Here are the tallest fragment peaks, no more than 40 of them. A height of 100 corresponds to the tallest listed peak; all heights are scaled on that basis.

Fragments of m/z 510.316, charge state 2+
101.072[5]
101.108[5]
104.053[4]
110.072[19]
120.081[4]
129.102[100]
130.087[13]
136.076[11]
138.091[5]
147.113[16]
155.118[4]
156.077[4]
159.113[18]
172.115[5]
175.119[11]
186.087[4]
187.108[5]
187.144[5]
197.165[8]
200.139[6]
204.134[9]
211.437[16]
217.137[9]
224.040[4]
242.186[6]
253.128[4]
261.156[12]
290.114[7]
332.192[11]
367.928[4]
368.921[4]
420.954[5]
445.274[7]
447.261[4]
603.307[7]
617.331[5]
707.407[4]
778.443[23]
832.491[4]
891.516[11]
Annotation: y1 147.113, y2 204.134, y3 261.156, y4 332.192, y5 445.274, y7 707.407, y8 778.443, y9 891.516, b2 242.186, y1-H2O 129.102, y1-NH3 130.087, y2-NH3 187.108, a1 101.108, internal AGG 186.087, internal LAYV 447.261, imm. Y 136.076
Rank 1: KLAYVIAGGK
Probability: 99%
Modified residues: none
Elemental formula: C48H82N12O12
Monoisotopic mass: 1018.6175 Da
Explained intensity: 59%
Protein match: Probable 3-hydroxyacyl-CoA dehydrogenase (fadN, O32178)
Location: 735-744
Species: Bacillus subtilis
Measured neutral mass: 1018.617 Da

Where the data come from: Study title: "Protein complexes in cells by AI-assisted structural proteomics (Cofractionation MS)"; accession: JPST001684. The sample derives from Bacillus subtilis subsp. subtilis str. 168. Sample details: strain: 168. The digestion used trypsin. The instrument used was Q Exactive.